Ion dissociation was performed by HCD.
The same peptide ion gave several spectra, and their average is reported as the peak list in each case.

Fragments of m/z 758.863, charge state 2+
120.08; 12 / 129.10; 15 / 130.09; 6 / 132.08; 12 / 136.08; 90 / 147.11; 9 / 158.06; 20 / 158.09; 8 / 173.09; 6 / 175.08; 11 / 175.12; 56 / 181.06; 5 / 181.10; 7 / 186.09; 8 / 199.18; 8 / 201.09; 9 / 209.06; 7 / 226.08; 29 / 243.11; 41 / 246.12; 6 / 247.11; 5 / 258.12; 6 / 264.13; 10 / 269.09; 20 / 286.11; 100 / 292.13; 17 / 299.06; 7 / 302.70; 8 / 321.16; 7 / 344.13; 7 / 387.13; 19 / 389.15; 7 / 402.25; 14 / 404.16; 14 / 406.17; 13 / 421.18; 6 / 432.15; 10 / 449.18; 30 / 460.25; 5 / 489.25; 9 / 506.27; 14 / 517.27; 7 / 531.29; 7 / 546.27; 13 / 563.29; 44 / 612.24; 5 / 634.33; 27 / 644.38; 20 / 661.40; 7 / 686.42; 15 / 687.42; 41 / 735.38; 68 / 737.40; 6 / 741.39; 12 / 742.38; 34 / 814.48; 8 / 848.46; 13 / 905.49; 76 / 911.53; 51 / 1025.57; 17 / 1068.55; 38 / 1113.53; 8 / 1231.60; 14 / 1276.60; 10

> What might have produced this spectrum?
(+43.01)-NQYYGITAGPAYR
Confidence: 99%

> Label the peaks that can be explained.
imm(Y) 136.08
b1 158.06
y1-NH3 158.09
internal-TA 173.09
y1 175.12
a2 258.12
internal-QY-CO 264.13
b2-NH3 269.09
b2 286.11
internal-QY 292.13
y2-NH3 321.16
a3 421.18
b3-NH3 432.15
b3 449.18
y4-NH3 489.25
y4 506.27
y5-NH3 546.27
y5 563.29
b4 612.24
y6 634.33
y7 735.38
y8 848.46
y9 905.49
y10 1068.55
y11 1231.60

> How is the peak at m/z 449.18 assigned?
m/z: 449.18 | Ion: b3 | Description: the first 3 residues (NQY), charge 1+

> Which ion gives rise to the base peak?
That peak, m/z 286.11, is b2: the first 2 residues (NQ), charge 1+.